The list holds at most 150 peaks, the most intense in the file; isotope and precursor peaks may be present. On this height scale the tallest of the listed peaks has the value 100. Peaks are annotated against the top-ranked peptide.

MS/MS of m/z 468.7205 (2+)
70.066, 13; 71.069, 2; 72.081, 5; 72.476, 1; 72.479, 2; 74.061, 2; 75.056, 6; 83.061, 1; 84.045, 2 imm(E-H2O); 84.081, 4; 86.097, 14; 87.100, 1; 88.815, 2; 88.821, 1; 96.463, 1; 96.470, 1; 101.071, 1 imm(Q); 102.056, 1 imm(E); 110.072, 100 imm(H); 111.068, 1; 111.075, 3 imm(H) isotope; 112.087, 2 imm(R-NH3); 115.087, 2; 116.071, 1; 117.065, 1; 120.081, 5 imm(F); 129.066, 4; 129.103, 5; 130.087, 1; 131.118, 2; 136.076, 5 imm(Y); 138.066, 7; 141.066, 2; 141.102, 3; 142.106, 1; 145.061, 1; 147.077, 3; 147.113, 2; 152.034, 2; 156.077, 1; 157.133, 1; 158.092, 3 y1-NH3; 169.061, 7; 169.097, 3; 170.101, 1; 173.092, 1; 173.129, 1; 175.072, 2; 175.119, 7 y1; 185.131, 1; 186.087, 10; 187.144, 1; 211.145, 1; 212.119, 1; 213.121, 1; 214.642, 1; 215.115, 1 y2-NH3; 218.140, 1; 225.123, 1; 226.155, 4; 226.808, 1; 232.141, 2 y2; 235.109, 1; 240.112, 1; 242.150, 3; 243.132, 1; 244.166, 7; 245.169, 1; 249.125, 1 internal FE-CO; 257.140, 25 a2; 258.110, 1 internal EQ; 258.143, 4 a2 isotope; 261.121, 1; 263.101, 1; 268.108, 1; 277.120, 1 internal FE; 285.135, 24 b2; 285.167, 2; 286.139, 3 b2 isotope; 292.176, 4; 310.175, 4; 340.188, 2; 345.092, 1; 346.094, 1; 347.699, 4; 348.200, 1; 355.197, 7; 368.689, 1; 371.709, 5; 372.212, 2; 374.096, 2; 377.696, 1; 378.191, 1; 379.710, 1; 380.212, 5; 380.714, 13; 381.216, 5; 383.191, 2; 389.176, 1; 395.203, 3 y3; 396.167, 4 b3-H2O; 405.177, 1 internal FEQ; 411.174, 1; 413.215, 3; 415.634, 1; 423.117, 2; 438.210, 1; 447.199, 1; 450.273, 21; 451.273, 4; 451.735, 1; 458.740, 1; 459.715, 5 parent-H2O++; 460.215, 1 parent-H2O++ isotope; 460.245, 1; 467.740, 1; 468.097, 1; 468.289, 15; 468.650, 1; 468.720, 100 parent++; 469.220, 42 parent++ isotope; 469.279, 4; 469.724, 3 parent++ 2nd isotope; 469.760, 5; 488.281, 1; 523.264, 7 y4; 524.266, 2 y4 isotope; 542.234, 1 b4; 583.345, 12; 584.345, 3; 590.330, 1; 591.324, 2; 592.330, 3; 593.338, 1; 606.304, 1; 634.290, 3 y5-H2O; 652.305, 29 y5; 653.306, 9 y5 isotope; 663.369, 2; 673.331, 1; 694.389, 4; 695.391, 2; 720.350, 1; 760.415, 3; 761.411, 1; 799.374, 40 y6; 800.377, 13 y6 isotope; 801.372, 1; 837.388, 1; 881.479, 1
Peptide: HFEQYGR
Assignment confidence: 0.99
Other candidates: none close
Elemental formula: C42H57N13O12 | Error: +1.6 ppm | Bond coverage: 6 of 6 | Protein match: E3 ubiquitin-protein ligase (WBGene00276945, A0A2A6CB22) | Residues: 746-752 | Organism: Pristionchus pacificus

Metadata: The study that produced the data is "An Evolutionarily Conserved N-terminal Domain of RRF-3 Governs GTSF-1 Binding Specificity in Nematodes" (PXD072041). The study's record names Caenorhabditis briggsae and Pristionchus pacificus. Recorded for this sample: material: whole animals (gravid adults); genotype: wild type; treatment: IgG control (rabbit IgG); time: adult; extract: immunoprecipitation. Digested with trypsin. Fragmentation by HCD; spectra measured on Q Exactive Plus.